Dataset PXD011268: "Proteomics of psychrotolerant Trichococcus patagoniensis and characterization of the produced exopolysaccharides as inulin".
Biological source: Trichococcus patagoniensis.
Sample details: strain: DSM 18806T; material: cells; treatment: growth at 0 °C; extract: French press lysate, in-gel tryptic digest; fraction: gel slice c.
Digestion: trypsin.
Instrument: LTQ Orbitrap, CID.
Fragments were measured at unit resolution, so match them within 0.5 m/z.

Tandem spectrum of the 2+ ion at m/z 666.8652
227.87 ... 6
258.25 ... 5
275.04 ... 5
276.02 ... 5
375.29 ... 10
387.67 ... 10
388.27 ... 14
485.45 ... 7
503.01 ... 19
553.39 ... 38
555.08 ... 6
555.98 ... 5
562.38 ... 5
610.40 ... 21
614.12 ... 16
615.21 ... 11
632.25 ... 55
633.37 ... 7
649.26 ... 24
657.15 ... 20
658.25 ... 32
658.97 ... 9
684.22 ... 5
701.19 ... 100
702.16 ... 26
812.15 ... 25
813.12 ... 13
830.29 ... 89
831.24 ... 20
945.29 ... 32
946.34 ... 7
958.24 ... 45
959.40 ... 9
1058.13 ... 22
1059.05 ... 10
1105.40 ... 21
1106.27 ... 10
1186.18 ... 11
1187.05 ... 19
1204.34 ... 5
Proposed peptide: LNFKEPTDIQK
Conf.: very high
Could also be: nothing close
Modifications: none
Precursor error: +5.5 ppm
Share of listed intensity explained: 77%
Bond coverage: 7 of 10
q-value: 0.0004
From protein: DEAD-box ATP-dependent RNA helicase CshB (cshB, A0A2T5ILC8)
Position in protein: 19-29
Precursor neutral mass: 1331.716 Da
Order taken from the database: P6-D8, Q10-K11
Peak annotations: b2 (227.87) | y2 (275.04) | b3 (375.29) | y3 (388.27) | y4 or b4 (503.01) | y9 2+ (553.39) | y10 2+ (610.40) | b5-H2O (614.12) | b5 (632.25) | b5 13C (633.37) | y6-NH3 (684.22) | y6 (701.19) | y6 13C (702.16) | b7-H2O or y7-H2O (812.15) | y7 (830.29) | y7 13C (831.24) | b8 (945.29) | b8 13C (946.34) | y8 (958.24) | y8 13C (959.40) | b9 (1058.13) | b9 13C (1059.05) | y9 (1105.40) | y9 13C (1106.27)